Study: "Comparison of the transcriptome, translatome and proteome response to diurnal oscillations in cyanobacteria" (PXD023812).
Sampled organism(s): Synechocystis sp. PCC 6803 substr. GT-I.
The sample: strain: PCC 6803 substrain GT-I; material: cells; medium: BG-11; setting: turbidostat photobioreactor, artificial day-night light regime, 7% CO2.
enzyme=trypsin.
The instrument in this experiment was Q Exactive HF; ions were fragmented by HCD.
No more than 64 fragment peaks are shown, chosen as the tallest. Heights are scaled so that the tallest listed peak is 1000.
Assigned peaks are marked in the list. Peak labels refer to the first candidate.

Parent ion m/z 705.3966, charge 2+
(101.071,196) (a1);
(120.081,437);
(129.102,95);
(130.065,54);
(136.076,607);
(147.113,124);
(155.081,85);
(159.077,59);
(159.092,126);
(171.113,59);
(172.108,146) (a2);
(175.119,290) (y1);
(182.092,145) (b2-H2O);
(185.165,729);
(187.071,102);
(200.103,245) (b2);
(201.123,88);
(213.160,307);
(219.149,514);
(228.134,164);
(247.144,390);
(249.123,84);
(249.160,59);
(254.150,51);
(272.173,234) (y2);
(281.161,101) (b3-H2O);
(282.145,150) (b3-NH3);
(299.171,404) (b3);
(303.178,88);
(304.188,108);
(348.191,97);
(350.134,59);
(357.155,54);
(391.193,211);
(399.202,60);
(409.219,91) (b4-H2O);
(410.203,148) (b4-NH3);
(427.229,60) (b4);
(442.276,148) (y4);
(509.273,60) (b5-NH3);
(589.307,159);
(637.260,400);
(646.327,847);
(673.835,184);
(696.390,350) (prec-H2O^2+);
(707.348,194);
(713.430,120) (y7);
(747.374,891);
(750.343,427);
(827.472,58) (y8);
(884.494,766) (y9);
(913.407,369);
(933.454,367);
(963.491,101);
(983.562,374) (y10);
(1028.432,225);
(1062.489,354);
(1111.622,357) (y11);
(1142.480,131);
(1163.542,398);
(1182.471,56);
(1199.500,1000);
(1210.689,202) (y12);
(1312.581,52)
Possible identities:
1) QAVQVGNSALGLPR (confidence 0.99)
Monoisotopic mass: 1408.7787 Da; Precursor mass error: -0.0 ppm; Explained intensity: 30%; Protein's organism: Synechocystis sp.; Neutral mass: 1408.779 Da; Stretches of unproven order: Q1-A2, S8-L10, G11-L12